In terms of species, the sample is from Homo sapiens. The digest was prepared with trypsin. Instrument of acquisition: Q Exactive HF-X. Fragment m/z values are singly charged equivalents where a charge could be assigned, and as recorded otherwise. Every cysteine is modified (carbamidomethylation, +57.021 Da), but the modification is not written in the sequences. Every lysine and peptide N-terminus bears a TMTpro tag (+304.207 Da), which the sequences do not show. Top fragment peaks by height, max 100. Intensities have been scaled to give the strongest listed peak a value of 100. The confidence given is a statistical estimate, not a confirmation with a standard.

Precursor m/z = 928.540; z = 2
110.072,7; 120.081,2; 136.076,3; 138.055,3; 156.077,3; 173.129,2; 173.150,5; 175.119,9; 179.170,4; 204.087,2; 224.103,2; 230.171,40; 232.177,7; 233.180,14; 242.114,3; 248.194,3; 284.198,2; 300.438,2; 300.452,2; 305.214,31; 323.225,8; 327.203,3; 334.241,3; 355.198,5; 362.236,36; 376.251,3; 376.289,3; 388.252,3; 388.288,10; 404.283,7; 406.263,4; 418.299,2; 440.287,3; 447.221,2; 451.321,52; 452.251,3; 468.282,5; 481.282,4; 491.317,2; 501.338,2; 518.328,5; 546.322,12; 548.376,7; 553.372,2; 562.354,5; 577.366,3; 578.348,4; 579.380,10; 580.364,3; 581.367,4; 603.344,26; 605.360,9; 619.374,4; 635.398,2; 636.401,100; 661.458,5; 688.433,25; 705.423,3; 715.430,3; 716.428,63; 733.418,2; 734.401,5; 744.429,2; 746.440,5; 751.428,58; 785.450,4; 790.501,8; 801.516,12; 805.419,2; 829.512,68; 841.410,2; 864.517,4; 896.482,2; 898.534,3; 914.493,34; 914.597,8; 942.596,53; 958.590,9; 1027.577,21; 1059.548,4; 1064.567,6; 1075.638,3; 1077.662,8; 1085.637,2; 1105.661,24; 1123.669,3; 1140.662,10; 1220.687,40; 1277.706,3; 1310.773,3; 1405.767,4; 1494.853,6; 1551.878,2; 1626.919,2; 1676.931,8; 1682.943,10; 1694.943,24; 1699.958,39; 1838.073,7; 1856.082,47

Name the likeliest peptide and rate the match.
GPSGLLLYN(deam)GQK (confidence 0.99)

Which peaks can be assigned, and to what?
Y immonium at 136.076, int. PSG-18 at 224.103, int. PSG at 242.114, int. GLL at 284.198, whole tag at 305.214, a1 at 334.241, int. PSGL at 355.198, b1 at 362.236, y1 at 451.321, int. PSGLL at 468.282, a3 at 518.328, b3 at 546.322, y2-17 at 562.354, y2 at 579.380, int. PSGLLL at 581.367, b4 at 603.344, y3-17 at 619.374, y3 at 636.401, a5 at 688.433, b5 at 716.428, y4-18 at 733.418, y4-17 at 734.401, y4 at 751.428, a6 at 801.516, b6 at 829.512, y5 at 914.493, a7 at 914.597, b7 at 942.596, y6 at 1027.577, a8 at 1077.662, b8 at 1105.661, y7 at 1140.662, b9 at 1220.687, b10 at 1277.706, y9 at 1310.773, b11 at 1405.767, y11 at 1494.853, precursor at 1856.082